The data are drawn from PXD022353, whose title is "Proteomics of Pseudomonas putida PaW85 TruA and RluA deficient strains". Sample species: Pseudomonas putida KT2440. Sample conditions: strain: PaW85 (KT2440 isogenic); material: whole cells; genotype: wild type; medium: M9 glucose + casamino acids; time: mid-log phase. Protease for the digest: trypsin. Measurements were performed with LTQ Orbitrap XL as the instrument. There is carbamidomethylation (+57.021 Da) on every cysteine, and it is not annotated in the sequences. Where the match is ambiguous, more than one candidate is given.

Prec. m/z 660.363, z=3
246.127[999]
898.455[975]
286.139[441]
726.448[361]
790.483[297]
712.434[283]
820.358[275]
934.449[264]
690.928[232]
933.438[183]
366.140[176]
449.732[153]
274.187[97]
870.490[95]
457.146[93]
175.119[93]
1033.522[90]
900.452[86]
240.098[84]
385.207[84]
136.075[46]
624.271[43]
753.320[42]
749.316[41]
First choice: (-17.03)-QQCGAAGIELKKPEVLVR (fairly confident)
Modifications: cyclisation to pyroglutamate on the N-terminus | Intensity explained: 30% | Bond coverage: 8 of 17 | From protein: tRNA sulfurtransferase (thiI, Q88CY4) | Species: Pseudomonas putida
Assignments:
| m/z | ion |
|---|---|
| 175.12 | y_1 |
| 240.10 | b_2 |
| 274.19 | y_2 |
| 457.15 | b_4 |
| 690.93 | y_12 2+ |
| 712.43 | y_6 |
| 726.45 | y_13 2+ |
| 790.48 | y_15 2+ |
| 870.49 | y_16 2+ |